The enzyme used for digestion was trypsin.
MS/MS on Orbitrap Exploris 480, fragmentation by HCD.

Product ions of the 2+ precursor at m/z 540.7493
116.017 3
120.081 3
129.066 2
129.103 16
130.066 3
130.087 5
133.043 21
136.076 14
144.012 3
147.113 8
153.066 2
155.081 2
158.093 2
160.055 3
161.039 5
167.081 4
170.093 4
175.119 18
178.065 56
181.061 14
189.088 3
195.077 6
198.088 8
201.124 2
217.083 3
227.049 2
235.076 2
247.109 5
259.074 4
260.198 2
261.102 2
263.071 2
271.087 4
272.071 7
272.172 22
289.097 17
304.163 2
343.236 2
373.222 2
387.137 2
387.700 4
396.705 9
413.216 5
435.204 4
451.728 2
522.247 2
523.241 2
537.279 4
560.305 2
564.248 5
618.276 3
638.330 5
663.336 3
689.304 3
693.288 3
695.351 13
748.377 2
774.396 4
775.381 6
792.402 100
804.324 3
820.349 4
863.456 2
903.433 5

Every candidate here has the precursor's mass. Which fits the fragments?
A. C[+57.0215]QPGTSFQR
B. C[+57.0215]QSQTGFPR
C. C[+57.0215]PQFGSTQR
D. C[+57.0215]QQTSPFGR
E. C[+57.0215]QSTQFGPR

Best fit: A

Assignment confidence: 0.99
Peak identities: 120.081 Imm-F, 133.043 a1, 155.081 internal-PG, 158.093 y1-NH3, 175.119 y1, 189.088 internal-TS, 261.102 a2, 271.087 b2-H2O, 272.071 b2-NH3, 289.097 b2, 387.700 y7-H2O++, 396.705 y7++, 451.728 y8-H2O++, 537.279 y4, 638.330 y5, 695.351 y6, 774.396 y7-H2O, 775.381 y7-NH3, 792.402 y7, 903.433 y8-NH3